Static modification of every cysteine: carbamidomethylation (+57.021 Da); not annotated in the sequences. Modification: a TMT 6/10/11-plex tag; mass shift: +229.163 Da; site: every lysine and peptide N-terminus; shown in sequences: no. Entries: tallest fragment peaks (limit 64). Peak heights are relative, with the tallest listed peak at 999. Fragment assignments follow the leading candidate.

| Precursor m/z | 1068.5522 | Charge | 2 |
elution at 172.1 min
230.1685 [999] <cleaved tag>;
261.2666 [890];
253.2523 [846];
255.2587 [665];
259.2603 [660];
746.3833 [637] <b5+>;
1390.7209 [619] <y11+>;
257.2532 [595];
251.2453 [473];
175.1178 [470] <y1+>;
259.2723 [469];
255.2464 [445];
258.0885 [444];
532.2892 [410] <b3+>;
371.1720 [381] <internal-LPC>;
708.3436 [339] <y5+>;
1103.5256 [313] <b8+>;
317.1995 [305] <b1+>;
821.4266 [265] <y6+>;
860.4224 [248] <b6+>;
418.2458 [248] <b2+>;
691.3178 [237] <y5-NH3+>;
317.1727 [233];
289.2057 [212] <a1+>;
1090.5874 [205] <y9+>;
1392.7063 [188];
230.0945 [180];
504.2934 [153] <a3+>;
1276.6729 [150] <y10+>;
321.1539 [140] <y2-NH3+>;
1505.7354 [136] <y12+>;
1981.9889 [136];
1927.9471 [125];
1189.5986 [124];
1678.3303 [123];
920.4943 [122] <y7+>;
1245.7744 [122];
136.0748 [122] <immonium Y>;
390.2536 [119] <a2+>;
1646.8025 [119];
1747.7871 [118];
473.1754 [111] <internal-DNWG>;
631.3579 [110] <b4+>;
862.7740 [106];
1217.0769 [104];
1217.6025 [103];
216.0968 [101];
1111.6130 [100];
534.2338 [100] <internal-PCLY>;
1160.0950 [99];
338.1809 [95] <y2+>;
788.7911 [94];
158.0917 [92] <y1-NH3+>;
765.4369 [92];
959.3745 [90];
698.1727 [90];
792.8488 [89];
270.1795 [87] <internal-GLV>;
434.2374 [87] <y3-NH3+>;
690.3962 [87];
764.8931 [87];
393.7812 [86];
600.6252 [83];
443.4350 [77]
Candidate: STNVDNWGLVLPCLYR
Reliability: 99%
Other candidates: n/a
Share of listed intensity explained: 47%
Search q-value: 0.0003
Source protein: Golgi apparatus protein 1 (MGAL_10B091160, A0A8B6HJY5)
Precursor neutral mass: 2135.090 Da

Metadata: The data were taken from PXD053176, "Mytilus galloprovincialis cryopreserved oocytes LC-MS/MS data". The sample was prepared from Mytilus galloprovincialis. Protease for the digest: trypsin. For these measurements the instrument was LTQ Orbitrap Elite.